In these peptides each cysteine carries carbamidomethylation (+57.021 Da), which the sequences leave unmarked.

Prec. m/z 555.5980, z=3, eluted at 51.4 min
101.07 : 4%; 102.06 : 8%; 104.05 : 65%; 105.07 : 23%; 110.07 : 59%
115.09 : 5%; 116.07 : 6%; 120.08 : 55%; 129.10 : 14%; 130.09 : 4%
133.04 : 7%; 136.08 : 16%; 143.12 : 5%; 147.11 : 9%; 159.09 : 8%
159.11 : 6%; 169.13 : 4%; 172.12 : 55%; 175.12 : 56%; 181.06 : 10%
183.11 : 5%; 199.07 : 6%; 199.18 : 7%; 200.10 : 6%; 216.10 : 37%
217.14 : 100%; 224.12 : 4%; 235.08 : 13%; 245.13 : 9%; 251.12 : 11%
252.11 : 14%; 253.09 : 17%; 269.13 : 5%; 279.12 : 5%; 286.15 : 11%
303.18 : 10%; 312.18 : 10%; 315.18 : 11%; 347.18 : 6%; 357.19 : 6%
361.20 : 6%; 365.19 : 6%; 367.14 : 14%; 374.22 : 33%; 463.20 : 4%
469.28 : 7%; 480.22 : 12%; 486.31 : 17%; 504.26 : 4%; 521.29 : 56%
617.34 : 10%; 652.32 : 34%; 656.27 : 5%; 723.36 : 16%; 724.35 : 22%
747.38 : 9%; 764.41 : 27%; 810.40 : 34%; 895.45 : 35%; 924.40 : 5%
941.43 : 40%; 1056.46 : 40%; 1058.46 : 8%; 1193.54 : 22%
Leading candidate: MIINHN[Deamidated]MSAMFAQR
Confidence in the match: very high, 98%
Chemical formula: C70H113N21O20S3 | Calculated monoisotopic mass: 1663.7633 Da | Error: +5.3 ppm | Matched intensity: 65% | Bond coverage: 11 of 13 | Measured neutral mass: 1663.772 Da
Labelled peaks: a2 = 217.14 | imm. M = 104.05 | imm. H = 110.07 | y1 = 175.12 | y4 = 521.29 | imm. F = 120.08 | y9 = 1056.46 | y8 = 941.43 | y7 = 810.40 | y5 = 652.32 | y3 = 374.22 | b6 = 724.35 | y10 = 1193.54 | int(HN[Deamidated]) = 253.09 | y6 = 723.36 | int(NHN[Deamidated]) = 367.14 | int(NH) = 252.11 | int(INHN[Deamidated]) = 480.22 | int(MF-CO) = 251.12 | y2-NH3 = 286.15 | y2 = 303.18 | b2 = 245.13 | y3-NH3 = 357.19 | int(AQ) = 200.10 | int(INH) = 365.19 | int(MF) = 279.12 | b8-H2O = 924.40 | y4-NH3 = 504.26 | int(NH-CO) = 224.12 | b8-NH3 2+ = 463.20

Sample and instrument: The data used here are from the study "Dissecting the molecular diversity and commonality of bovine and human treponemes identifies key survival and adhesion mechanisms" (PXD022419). Sample conditions: material: cell pellet. Peptides were produced with trypsin as the protease. Measurements were performed with Q Exactive as the instrument.